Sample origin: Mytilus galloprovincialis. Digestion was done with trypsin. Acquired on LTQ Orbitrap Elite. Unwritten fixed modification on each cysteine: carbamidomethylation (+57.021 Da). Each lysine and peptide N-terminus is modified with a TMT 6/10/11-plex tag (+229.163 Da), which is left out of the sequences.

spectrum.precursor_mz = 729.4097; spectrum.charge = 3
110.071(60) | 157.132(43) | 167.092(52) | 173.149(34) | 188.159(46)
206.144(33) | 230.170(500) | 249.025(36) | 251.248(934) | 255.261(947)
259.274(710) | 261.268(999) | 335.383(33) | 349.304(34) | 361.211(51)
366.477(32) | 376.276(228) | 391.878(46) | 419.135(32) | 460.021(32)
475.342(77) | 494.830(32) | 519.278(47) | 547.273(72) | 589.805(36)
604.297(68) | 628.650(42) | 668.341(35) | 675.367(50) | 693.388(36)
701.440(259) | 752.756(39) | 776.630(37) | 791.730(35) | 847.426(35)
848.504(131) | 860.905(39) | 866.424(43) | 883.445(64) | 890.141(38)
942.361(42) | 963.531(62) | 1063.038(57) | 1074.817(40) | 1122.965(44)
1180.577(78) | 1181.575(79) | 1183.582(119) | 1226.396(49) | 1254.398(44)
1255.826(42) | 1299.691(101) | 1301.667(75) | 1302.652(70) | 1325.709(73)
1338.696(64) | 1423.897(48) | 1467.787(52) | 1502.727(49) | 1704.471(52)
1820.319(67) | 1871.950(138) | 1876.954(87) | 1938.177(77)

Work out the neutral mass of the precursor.
Neutral mass: 2185.207 Da; formula: (m/z − 1.00728) × 3.

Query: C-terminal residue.
The residue is lysine (K).

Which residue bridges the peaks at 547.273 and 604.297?
The distance between the peaks is 57.024, which fits the residue mass of glycine (G), 57.021.

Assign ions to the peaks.
376.28 is y(1), 475.34 is y(2), 701.44 is y(4), 848.50 is y(5), 963.53 is y(6), 361.21 is b(1), 547.27 is b(3), 604.30 is b(4), 866.42 is b(6), 1338.70 is b(8), 1467.79 is b(9)-H2O, 847.43 is b(11)-H2O²⁺, 519.28 is a(3), 230.17 is intact tag

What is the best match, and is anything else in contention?
#1 MGEGVYKDFPEVK, 0.99

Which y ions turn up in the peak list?
y1, y2, y4, y5 and y6.

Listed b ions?
b1, b3, b4, b6 and b8.